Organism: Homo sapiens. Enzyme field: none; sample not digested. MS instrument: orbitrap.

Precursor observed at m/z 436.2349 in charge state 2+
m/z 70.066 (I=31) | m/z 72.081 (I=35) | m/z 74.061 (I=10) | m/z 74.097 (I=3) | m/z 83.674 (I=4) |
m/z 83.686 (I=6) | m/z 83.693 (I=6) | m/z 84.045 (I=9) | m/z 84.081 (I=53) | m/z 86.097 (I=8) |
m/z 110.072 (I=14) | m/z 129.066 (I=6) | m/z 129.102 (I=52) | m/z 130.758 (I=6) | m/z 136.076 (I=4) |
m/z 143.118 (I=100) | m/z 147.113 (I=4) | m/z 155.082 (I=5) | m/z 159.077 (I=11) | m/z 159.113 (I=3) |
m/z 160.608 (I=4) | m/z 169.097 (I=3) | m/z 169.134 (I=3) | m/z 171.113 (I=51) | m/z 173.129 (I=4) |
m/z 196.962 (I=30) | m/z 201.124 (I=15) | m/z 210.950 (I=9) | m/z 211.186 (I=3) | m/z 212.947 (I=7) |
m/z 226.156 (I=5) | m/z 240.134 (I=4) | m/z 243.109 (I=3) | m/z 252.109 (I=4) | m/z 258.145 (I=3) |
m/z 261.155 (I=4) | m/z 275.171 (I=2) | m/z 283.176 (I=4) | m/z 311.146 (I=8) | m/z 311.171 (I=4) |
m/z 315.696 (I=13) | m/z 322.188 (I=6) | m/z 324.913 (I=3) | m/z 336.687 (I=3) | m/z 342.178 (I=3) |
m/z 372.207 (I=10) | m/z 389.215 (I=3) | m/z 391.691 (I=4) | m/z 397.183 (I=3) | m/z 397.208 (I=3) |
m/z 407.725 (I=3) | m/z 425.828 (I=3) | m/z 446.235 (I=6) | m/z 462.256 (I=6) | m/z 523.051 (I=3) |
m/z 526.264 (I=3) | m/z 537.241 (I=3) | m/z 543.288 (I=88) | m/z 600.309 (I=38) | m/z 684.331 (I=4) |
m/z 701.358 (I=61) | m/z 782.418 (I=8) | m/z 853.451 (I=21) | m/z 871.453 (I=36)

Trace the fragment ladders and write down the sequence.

Given a precursor m/z of 436.2349 and a charge of 2+, the neutral mass equals 870.455 Da.

y ladder (C-terminus first), start = water + proton (19.018):
y1 147.113: +128.095 = K
y2 275.171: +128.058 = Q
y3 389.215: +114.044 = N
y4 446.235: +57.020 = G
y5 543.288: +97.053 = P
y6 600.309: +57.021 = G
y7 701.358: +101.049 = T
From the final y ion to the full peptide (MH+): 170.10 = tentatively A + V, or G + L/I, order unknown

Sequence with mass gaps: [170.10 Da]TGPGNQK.

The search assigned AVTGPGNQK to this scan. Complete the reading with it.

AV weighs 170.106, for the gap of 170.10.
Its calculated mass is 870.456 Da, and the precursor gives 870.455.

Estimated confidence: confident, 99%
Labelled peaks: P immonium at 70.066; V immonium at 72.081; T immonium at 74.061; Q-NH3 immonium at 84.045; K-NH3 immonium at 84.081; y1-H2O at 129.102; a2 at 143.118; y1 at 147.113; int(GP) at 155.082; int(TG) at 159.077; b2 at 171.113; int(VT-CO) at 173.129; int(VT) at 201.124; int(NQ) at 243.109; y2-NH3 at 258.145; y2 at 275.171; b4-H2O at 311.171; y7-H2O^2 at 342.178; y3 at 389.215; int(PGNQ) at 397.183; y4 at 446.235; y5-NH3 at 526.264; y5 at 543.288; y6 at 600.309; y7-NH3 at 684.331; y7 at 701.358; y8-H2O at 782.418